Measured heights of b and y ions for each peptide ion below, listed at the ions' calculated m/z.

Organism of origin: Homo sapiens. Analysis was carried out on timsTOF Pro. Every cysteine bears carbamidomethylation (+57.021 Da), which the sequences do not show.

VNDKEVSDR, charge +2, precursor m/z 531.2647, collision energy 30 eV
290.146	100 [y2]
329.146	29 [b3]
377.178	27 [y3]
476.246	60 [y4]
605.289	74 [y5]
685.352	12 [b6]
733.384	79 [y6]
772.384	13 [b7]
848.411	45 [y7]
887.411	12 [b8]
962.454	34 [y8]

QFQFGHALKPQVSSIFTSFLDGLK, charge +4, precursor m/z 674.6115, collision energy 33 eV
260.197	18 [y2]
276.134	32 [b2]
317.218	7 [y3]
373.174	9 [b6^2+]
390.219	100 [y7^2+]
432.245	45 [y4]
465.235	17 [b8^2+]
545.329	40 [y5]
692.398	15 [y6]
745.342	52 [b6]
771.414	45 [y14^2+]
778.404	22 [b14^2+]
779.430	50 [y7]
819.940	8 [y15^2+]
880.477	49 [y8]
883.988	7 [y16^2+]
929.463	31 [b8]
1027.546	33 [y9]
1057.558	8 [b9]

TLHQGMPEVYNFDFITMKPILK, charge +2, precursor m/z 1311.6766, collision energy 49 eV
352.198	53 [b3]
470.334	27 [y4]
480.257	20 [b4]
537.278	96 [b5]
668.318	49 [b6]
729.469	20 [y6]
894.414	100 [b8]
993.482	20 [b9]

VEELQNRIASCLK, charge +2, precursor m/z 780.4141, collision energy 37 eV
471.245	100 [b4]
578.297	84 [y5]
691.381	52 [y6]
713.346	63 [b6]
869.448	41 [b7]
982.532	37 [b8]

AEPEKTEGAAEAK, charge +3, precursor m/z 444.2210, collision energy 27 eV
218.150	95 [y2]
418.230	81 [y4]
452.740	92 [y9^2+]
489.267	88 [y5]
517.262	16 [y10^2+]
546.288	33 [y6]
555.277	29 [b5]
565.788	73 [y11^2+]
592.775	67 [b12^2+]
656.325	73 [b6]
675.331	81 [y7]
776.378	15 [y8]
904.473	100 [y9]
913.426	27 [b9]
984.463	53 [b10]

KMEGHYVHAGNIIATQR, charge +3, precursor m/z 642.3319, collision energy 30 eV
373.668	60 [b6^2+]
404.225	47 [y3]
475.262	59 [y4]
491.732	23 [b8^2+]
527.250	45 [b9^2+]
540.799	44 [y10^2+]
555.761	70 [b10^2+]
583.266	42 [b5]
588.346	100 [y5]
612.783	29 [b11^2+]
669.325	9 [b12^2+]
701.430	39 [y6]
725.867	34 [b13^2+]
746.329	34 [b6]
761.385	20 [b14^2+]
768.905	39 [y14^2+]
815.473	27 [y7]
833.426	48 [y15^2+]
845.397	18 [b7]
872.495	31 [y8]
898.947	18 [y16^2+]
943.532	26 [y9]
982.456	20 [b8]
1053.493	29 [b9]
1080.591	26 [y10]

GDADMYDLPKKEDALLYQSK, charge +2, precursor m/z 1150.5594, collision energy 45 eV
359.120	100 [b4]
525.267	44 [y4]
638.351	44 [y5]
768.250	39 [b7]
822.472	20 [y7]
881.335	36 [b8]